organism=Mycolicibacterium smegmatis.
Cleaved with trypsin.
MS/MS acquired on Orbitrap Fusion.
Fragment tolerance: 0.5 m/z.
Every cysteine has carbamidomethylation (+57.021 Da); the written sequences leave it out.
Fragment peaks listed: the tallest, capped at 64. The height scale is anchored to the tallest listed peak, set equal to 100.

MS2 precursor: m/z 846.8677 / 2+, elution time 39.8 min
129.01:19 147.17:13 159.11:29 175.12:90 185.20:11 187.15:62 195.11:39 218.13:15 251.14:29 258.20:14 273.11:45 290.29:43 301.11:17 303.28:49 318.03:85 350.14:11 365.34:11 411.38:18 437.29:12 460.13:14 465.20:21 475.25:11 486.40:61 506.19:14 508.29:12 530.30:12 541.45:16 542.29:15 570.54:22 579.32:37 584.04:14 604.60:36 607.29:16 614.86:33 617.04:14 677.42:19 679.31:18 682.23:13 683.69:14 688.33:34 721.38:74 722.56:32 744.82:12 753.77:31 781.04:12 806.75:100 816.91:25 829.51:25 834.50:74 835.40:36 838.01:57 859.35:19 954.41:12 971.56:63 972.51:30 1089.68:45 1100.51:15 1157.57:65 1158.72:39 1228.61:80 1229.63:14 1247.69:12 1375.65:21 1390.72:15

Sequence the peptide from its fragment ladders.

From precursor m/z 846.8677 and charge 2+, the neutral mass comes to 1691.721 Da.

y fragments, read from the C-terminus, starting with one water and one proton (19.018):
y1 175.12: +156.10 = R
y2 290.29: +115.17 = D
y4 506.19: +215.90 = a mass that would fit D + T, or E + S
y5 607.29: +101.10 = T
y6 721.38: +114.09 = N
y7 834.50: +113.12 = L/I
y8 971.56: +137.06 = H
y9 1100.51: +128.95 = E
y10 1157.57: +57.06 = G
y11 1228.61: +71.04 = A
y12 1375.65: +147.04 = F
Taking the last y ion from MH+ leaves 317.08 = a mass that would fit M + W

In the b series, reading runs from the N-terminus and begins at a proton (1.007):
b ion 187.15: +186.14 = a mass that would fit W, or A + D, or E + G, or S + V
b ion 465.20: +278.05 = a mass that would fit D + Y, or F + M, or M + M(+15.99)
b ion 859.35: +394.15 = an open gap
b ion 972.51: +113.16 = L/I

Given the precursor mass, the b ion at 187.15 and the y ion at 1375.65 break bonds that are 130.94 apart: M

So far the sequence reads <186.14>MFAGEHLNT<215.90>DR, with masses in place of the unread parts. Read L as L or I.

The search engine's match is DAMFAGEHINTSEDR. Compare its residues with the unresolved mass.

186.14 = DA (calculated 186.064)
215.90 = SE (calculated 216.075)
The whole peptide comes to 1691.721 Da, against 1691.721 measured.

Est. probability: 0.99
Interpreted peaks:
a2+: 159.11
y1+: 175.12
b2+: 187.15
y2+: 290.29
b3-NH3+: 301.11
a4+: 437.29
b4+: 465.20
y8++: 486.40
y4+: 506.19
a5+: 508.29
y10++: 579.32
y5+: 607.29
y11++: 614.86
y12++: 688.33
y6+: 721.38
y6+ M+1: 722.56
y13++: 753.77
y7+: 834.50
y7+ M+1: 835.40
prec-H2O++: 838.01
b8+: 859.35
b9-H2O+ or y8-NH3+: 954.41
y8+: 971.56
b9+: 972.51
y9+: 1100.51
y10+: 1157.57
y10+ M+1: 1158.72
y11+: 1228.61
y11+ M+1: 1229.63
y12+: 1375.65